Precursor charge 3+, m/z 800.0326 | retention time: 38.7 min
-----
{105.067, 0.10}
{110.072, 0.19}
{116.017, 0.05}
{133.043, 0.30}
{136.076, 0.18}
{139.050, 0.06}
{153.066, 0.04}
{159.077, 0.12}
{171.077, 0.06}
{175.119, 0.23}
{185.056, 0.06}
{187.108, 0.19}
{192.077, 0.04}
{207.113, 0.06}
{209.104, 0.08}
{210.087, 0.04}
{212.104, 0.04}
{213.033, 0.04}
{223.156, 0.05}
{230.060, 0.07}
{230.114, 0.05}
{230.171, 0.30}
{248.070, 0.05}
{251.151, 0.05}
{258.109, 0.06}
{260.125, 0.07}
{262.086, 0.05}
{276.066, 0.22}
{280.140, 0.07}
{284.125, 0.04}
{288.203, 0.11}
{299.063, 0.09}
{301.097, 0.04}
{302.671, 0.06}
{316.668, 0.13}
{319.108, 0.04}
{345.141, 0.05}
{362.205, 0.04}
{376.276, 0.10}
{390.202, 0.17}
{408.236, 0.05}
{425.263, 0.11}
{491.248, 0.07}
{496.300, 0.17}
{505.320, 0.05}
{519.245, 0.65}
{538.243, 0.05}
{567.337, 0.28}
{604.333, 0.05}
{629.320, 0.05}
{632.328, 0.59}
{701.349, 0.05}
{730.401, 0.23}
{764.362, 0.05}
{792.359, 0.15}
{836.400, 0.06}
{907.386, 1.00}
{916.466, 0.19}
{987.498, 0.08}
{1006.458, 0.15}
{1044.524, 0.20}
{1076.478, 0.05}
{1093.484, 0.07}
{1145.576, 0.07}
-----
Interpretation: [+229.1629]-C[+57.0215]ELC[+57.0215]DVSC[+57.0215]TGADAYAAHIR - 0.99
Mods: a TMT 6/10/11-plex tag on the N-terminus, carbamidomethylation on C1, carbamidomethylation on C4 and carbamidomethylation on C8; Calculated monoisotopic mass: 2397.0714 Da; Cleavages seen: 17 of 18; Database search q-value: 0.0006; Source protein: Zinc finger RNA-binding protein (Zfr, O88532); Species: Mus musculus; Precursor neutral mass: 2397.076 Da; Residues whose order the peaks leave open: D12-A13
Peak identities: immonium H 110.07; immonium C(cam) 133.04; immonium Y 136.08; internal TG 159.08; y1 175.12; internal VS 187.11; internal AH 209.10; internal TGA-H2O 212.10; internal HI-CO 223.16; internal SC[+57.0215]-H2O 230.06; internal TGA 230.11; cleaved tag 230.17; internal SC[+57.0215] 248.07; internal HI 251.15; internal ADA 258.11; internal C[+57.0215]T 262.09; internal C[+57.0215]D 276.07; internal AAH 280.14; y2 288.20; internal C[+57.0215]TG-H2O 301.10; internal C[+57.0215]TG 319.11; internal TGAD 345.14; a1 362.21; b1 390.20; y3-NH3 408.24; y3 425.26; a2 491.25; y4 496.30; b2 519.25; y5 567.34; a3 604.33; b3 632.33; y6 730.40; a4 764.36; b4 792.36; b5 907.39; y8 916.47; y9 987.50; b6 1006.46; y10 1044.52; b7 1093.48; y11 1145.58

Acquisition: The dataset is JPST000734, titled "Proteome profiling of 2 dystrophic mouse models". The material is from Mus musculus. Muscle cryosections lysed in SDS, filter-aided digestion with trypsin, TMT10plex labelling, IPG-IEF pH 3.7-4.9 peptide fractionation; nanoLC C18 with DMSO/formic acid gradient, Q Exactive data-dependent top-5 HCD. Sample conditions: strain: C57BL/6 background; material: tibialis anterior muscle; health: mixed: healthy and Duchenne muscular dystrophy models; time: 80 weeks of age; multiplexed genotypes: wild type, mdx, mdx52 (3 mice each); fraction: IEF fraction 44. Digestion of the proteins employed trypsin. The spectra come from Q Exactive, and fragmentation was by HCD.